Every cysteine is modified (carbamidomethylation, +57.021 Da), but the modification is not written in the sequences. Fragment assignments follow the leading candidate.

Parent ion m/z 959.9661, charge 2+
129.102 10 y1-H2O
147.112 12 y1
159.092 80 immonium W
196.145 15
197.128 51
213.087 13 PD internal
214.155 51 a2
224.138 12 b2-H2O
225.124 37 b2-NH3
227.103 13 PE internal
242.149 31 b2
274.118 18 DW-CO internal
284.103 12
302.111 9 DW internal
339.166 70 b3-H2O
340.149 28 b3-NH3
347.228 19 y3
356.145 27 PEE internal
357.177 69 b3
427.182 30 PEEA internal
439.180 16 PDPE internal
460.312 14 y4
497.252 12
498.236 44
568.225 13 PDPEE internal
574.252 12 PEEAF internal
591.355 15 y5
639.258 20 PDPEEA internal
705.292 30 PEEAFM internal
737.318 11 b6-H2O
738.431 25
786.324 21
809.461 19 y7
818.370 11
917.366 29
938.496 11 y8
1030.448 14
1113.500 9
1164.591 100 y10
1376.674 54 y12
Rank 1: QLDWPDPEEAFMITVK
Estimated confidence: 0.99
Runners-up: none
Modifications: none; Elemental formula: C88H131N19O27S; Monoisotopic mass: 1917.9183 Da; Explained intensity: 78%

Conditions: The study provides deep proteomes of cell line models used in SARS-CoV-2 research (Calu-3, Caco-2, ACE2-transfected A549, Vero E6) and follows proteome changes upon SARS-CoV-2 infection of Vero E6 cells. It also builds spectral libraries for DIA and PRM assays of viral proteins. Sample conditions: material: cells. Digestion: trypsin. The peptides were measured on Orbitrap Fusion Lumos.